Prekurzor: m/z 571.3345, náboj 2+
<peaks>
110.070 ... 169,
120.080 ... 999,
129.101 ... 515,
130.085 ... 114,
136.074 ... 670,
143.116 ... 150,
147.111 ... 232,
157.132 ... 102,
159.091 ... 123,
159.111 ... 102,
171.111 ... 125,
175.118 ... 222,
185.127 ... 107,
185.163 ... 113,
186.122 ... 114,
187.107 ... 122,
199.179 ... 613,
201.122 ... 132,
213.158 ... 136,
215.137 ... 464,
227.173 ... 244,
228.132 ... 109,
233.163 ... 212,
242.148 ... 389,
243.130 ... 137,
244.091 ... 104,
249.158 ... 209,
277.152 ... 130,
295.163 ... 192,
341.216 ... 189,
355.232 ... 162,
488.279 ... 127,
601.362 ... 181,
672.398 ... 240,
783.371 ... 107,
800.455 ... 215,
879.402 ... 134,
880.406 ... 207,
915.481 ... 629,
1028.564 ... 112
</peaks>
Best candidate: LLDQALLAER
Chance of being right: 0.99
Next best: nothing close
Formula: C50H88N14O16; Error: +3.7 ppm; Intensity explained: 28%; Precursor neutral mass: 1140.654 Da; Stretches of unproven order: L7-E9
Identified fragments: {"y1": 175.118, "a2": 199.179, "b2": 227.173, "y4": 488.279, "y5": 601.362, "y6": 672.398, "y7": 800.455, "y8": 915.481, "y9": 1028.564}

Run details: Proteolytic enzyme: trypsin. Tandem mass spectra were obtained on Orbitrap Exploris 480 by means of HCD fragmentation.